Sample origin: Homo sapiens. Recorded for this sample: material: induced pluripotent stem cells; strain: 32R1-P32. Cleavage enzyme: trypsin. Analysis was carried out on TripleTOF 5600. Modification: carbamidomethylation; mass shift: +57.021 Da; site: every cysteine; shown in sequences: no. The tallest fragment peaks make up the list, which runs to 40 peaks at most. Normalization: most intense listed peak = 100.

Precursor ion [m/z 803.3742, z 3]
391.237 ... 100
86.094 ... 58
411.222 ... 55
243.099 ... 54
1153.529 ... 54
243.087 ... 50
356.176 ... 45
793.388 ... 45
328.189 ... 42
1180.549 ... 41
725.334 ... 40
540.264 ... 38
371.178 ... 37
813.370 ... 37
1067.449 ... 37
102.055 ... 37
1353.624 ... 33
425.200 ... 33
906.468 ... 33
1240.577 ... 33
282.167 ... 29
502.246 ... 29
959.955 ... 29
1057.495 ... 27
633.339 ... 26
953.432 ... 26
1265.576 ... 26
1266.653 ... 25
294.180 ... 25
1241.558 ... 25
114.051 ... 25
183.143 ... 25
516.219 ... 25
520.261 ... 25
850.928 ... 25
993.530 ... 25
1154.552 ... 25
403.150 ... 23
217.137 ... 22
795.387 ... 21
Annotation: 294.180 is y2 +FK, 391.237 is y3 +P, 793.388 is y6 +CLE, 906.468 is y7 +I, 1153.529 is y9 +CS, 1240.577 is y10 +S, 243.099 is b2 +(+42.01)-AE, 356.176 is b3 +L, 516.219 is b4 +C, 328.189 is a3, 411.222 is internal-PLAE, 540.264 is internal-PLAEE, 86.094 is imm L/I, 102.055 is imm E
Proposed peptides:
1. (+42.01)-AELCPLAEELSCSICLEPFK [highly likely]
Calculated monoisotopic mass: 2407.1110 Da; Bond coverage: 9 of 19; Neutral mass: 2407.101 Da